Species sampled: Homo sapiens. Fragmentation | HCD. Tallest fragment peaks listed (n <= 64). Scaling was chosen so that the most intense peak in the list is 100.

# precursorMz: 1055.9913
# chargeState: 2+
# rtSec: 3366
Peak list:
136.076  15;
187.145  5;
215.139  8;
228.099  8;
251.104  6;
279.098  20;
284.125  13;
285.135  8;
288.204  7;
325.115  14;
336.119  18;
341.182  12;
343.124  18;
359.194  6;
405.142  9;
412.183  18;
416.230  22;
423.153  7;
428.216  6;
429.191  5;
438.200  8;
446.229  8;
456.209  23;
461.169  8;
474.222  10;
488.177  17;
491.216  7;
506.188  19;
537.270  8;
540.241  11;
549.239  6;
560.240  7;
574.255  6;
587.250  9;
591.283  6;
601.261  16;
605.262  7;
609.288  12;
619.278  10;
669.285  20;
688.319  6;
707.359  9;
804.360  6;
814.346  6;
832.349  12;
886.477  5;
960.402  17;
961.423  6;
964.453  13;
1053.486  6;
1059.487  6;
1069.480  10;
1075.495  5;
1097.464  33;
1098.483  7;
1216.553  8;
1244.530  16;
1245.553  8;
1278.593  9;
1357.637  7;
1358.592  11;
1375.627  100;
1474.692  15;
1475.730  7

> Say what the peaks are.
y12	1375.627
y3	416.230
b2	279.098
b5-H2O	506.188
internal-PGEQ	412.183
b3	336.119
imm. Y	136.076
y13	1474.692
y8	964.453
internal-PGE	284.125
y12-NH3	1358.592
internal-PGEQGA	540.241
b6-H2O	619.278
b4-H2O	405.142
y5	707.359
b4	423.153
internal-GSTI	359.194
y12²⁺	688.319
a2	251.104
y9-NH3	1075.495
internal-YQH	429.191

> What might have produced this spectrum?
* YDGSTIVPGEQGAEYQHFI | near certain, 99%

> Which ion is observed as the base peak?
That's y12 at m/z 1375.627, in other words the last 12 residues (PGEQGAEYQHFI), charge 1+.

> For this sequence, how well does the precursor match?
The calculated value is m/z 1055.9895, and the resulting error is +1.8 ppm.

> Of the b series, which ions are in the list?
b2, b3 and b4.

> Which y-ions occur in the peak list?
y3, y5, y8, y12 and y13.